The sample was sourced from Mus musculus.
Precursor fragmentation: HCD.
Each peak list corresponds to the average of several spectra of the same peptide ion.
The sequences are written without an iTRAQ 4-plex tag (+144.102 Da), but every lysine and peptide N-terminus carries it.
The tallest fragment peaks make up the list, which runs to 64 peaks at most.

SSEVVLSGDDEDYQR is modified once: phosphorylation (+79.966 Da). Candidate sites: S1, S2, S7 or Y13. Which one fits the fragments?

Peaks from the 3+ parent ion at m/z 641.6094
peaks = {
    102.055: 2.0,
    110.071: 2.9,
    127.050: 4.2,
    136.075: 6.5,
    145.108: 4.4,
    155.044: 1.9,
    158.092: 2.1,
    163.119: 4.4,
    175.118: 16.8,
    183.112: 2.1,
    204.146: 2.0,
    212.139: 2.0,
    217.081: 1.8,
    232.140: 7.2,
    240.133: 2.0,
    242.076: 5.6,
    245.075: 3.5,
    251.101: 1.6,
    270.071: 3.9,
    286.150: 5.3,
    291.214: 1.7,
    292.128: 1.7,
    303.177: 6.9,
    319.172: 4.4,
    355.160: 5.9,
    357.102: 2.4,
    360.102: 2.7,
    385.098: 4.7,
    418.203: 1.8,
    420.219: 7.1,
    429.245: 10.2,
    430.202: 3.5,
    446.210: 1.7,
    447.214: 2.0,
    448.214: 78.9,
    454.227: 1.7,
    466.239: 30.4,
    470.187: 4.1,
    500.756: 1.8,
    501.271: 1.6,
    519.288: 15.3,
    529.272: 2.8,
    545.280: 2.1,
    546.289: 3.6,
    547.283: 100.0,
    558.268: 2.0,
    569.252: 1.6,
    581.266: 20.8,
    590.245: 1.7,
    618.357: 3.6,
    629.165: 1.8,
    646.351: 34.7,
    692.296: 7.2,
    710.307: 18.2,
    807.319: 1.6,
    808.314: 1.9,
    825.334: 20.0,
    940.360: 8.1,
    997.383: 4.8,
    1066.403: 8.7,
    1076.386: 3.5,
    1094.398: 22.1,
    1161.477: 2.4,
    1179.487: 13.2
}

ion(s): b3 at 448.214, b4 at 547.283 and b5 at 646.351 | fits: S7 | does not fit: S2. There is a fit between b3 at 448.214, b4 at 547.283 and b5 at 646.351 and S7, and none between b3 at 448.214, b4 at 547.283 and b5 at 646.351 and S1. For y3 at 466.239, y4 at 581.266 and y6 at 825.334, S7 gives a match and placement on Y13 gives none. It sits on S7: SSEVVLS(ph)GDDEDYQR.

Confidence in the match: confident, 99%
Ion assignments: 547.283 b4, 448.214 b3, 646.351 b5, 466.239 y3, 581.266 y4, 825.334 y6, 710.307 y5, 175.118 y1, 519.288 a4, 1179.487 y10-H3PO4, 1066.403 y9-H3PO4, 940.360 y7, 692.296 y5-H2O, 232.140 b1, 420.219 a3, 303.177 y2, 136.075 imm Y, 286.150 y2-NH3, 997.383 y8, 145.108 cleaved tag, 319.172 b2, 618.357 a5, 245.075 int(DE), 430.202 b3-H2O, 529.272 b4-H2O, 360.102 int(DDE), 158.092 y1-NH3, 102.055 imm E, 204.146 a1, 808.314 y6-NH3, 217.081 int(SE), 590.245 y10-H3PO4++, 292.128 int(YQ), 807.319 y6-H2O